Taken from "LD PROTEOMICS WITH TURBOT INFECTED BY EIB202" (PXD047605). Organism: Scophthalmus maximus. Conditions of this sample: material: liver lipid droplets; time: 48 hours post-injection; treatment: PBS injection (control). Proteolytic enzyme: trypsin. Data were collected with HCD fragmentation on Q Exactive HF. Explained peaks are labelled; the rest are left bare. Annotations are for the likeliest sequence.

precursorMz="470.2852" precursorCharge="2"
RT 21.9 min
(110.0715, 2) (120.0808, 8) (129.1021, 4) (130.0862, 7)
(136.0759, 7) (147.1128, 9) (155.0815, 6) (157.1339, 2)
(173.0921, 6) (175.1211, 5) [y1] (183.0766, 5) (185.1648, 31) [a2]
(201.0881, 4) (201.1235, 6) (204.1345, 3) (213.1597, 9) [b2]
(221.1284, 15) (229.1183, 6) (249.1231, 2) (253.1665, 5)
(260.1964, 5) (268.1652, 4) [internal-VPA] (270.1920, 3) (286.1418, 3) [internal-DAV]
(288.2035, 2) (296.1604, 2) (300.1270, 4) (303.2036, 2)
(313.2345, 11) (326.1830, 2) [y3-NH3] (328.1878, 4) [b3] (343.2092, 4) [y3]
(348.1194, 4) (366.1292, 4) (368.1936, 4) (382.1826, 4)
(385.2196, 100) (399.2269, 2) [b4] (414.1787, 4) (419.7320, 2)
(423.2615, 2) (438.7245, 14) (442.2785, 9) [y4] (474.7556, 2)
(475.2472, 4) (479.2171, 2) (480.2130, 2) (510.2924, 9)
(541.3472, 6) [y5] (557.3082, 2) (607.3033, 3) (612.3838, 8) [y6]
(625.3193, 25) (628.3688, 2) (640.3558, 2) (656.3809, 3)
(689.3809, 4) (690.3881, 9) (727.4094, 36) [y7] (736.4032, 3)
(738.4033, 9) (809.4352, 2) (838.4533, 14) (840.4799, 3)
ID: VIDAVVPAR
Confidence in the match: 0.99
Monoisotopic mass: 938.5549 Da
Error: +1.0 ppm
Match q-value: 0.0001
Protein: S-adenosylmethionine synthase (mat1a, A0A8D3DH34)
Organism: Scophthalmus maximus